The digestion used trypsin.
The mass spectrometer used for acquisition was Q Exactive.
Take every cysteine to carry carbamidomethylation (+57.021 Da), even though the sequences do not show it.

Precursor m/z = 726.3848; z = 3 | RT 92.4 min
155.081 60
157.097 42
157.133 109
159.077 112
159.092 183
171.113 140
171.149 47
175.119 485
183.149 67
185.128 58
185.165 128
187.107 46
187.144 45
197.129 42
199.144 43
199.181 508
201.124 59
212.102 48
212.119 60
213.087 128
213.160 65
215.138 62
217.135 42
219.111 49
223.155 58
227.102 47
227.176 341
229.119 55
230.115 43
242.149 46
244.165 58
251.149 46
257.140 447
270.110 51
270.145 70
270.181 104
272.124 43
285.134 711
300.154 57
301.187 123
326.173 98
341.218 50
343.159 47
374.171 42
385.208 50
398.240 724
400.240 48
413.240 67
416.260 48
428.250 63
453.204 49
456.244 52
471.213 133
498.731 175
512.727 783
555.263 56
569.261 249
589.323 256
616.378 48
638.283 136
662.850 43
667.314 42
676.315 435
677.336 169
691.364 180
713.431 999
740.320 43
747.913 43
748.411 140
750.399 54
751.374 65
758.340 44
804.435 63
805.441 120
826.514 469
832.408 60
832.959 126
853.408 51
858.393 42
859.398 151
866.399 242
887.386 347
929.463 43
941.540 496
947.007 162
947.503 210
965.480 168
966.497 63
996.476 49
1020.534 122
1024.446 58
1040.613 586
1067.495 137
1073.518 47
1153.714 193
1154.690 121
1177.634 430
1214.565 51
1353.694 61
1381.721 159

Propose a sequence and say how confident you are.
HFWVMGEHIVDIPSLGALR - near certain, 99%

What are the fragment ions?
157.133 [internal-AL-28] | 159.092 [immonium W] | 171.113 [internal-LG] | 175.119 [y1] | 185.128 [internal-AL] | 185.165 [internal-IV-28] | 201.124 [internal-SL] | 213.160 [internal-IV] | 223.155 [internal-HI-28] | 227.102 [b3-18^2] | 229.119 [internal-DI] | 242.149 [internal-LGA] | 251.149 [internal-HI] | 257.140 [a2] | 285.134 [b2] | 326.173 [internal-DIP] | 416.260 [y4] | 453.204 [b3-18] | 471.213 [b3] | 512.727 [b8^2] | 569.261 [b9^2] | 616.378 [y6] | 667.314 [b11-18^2] | 676.315 [b11^2] | 713.431 [y7] | 758.340 [b6] | 804.435 [y15^2] | 826.514 [y8] | 887.386 [b7] | 941.540 [y9] | 947.007 [y17^2] | 947.503 [y17^2 isotope] | 1020.534 [y18^2] | 1024.446 [b8] | 1040.613 [y10]

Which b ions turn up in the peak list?
b2, b3, b6, b7, b8, b9 and b11.

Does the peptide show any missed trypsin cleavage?
No missed sites.

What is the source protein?
Phosphotransferase (MXAN_1290, Q1DCS6), residues 290 to 308.

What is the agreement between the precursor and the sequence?
Computed m/z 726.3823, giving +3.4 ppm error.